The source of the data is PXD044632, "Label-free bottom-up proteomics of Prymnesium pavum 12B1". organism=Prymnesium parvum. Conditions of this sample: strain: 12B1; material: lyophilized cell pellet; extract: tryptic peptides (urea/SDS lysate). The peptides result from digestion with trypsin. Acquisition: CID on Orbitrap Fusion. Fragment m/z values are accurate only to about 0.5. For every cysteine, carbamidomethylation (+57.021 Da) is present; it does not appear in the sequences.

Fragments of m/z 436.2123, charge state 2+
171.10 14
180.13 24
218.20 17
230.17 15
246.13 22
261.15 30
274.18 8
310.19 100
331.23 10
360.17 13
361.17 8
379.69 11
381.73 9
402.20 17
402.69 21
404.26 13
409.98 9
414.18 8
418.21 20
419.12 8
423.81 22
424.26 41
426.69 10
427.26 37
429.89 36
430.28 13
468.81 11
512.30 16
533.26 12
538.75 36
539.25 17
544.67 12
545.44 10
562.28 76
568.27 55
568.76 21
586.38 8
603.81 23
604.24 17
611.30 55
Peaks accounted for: 310.19 is y2, 512.30 is y4, 611.30 is y5, 379.69 is y6 2+, 261.15 is b2, 360.17 is b3, 562.28 is b5, 427.26 is parent-H2O 2+
Shortlist: {"LM[Oxidation]VSDYK": 0.98}
Formula: C38H62N8O13S | Monoisotopic mass: 870.4157 Da | Error: -6.5 ppm | Intensity explained: 37% | Protein match: NAD-dependent epimerase/dehydratase domain-containing protein (AB1Y20_003681, A0AB34J5H8) | Position in protein: 248-254 | Observed mass: 870.410 Da | Residues the ladder does not order: S4-D5, Y6-K7